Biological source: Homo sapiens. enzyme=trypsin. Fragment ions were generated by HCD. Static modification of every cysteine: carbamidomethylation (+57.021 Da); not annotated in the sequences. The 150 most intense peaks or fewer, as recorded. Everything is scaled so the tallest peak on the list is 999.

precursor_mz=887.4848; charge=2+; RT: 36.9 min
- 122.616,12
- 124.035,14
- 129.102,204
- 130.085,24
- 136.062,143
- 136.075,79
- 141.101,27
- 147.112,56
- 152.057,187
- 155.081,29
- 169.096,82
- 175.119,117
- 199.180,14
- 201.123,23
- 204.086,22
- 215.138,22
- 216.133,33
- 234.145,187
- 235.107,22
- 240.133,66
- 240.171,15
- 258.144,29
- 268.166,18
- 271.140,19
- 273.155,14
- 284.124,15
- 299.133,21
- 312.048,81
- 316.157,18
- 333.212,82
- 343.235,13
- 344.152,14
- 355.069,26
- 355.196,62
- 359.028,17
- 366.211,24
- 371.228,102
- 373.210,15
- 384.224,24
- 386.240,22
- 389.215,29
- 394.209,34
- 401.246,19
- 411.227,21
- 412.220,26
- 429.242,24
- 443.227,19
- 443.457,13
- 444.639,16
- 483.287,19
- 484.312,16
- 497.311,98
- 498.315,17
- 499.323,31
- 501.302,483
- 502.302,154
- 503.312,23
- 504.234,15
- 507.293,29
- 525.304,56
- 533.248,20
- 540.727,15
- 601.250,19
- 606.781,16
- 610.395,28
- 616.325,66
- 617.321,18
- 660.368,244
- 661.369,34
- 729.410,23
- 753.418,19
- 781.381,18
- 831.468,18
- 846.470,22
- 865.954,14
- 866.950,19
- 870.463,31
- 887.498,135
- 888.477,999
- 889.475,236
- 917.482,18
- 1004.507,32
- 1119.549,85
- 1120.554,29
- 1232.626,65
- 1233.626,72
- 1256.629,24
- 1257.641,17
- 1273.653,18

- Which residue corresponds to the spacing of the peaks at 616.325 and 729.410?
  The gap equals 113.085 and corresponds to leucine or isoleucine (L/I), which has a residue mass of 113.084.

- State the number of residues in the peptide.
  17 residues in total.

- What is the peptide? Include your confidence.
  [+43.0058]-KGSLLIDSSTIDPAVSK (very strong)

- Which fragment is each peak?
  129.102 y1-H2O, 130.085 y1-NH3, 147.112 y1, 216.133 y2-H2O, 234.145 y2, 240.133 GSL-H2O internal, 258.144 GSL internal, 268.166 PAV internal, 284.124 DPA internal, 299.133 b3-NH3, 316.157 b3, 333.212 y3, 355.196 PAVS internal, 371.228 GSLL internal, 386.240 y4-H2O, 401.246 a4, 411.227 b4-H2O, 412.220 b4-NH3, 429.242 b4, 483.287 y5-H2O, 501.302 y5, 502.302 y5 M+1, 525.304 b5-NH3, 616.325 y6, 729.410 y7, 753.418 b7-NH3, 917.482 y9, 1004.507 y10, 1119.549 y11, 1120.554 y11 M+1, 1232.626 y12, 1233.626 y12 M+1, 1256.629 b12-NH3, 1257.641 b12-NH3 M+1, 1273.653 b12

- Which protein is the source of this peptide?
  3-hydroxyisobutyrate dehydrogenase, mitochondrial (HIBADH, P31937), residues 125 to 141.

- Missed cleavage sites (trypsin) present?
  Missed cleavage count: 1; located after K1.

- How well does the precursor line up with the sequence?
  Theoretical m/z = 887.4833, thus error = +1.7 ppm.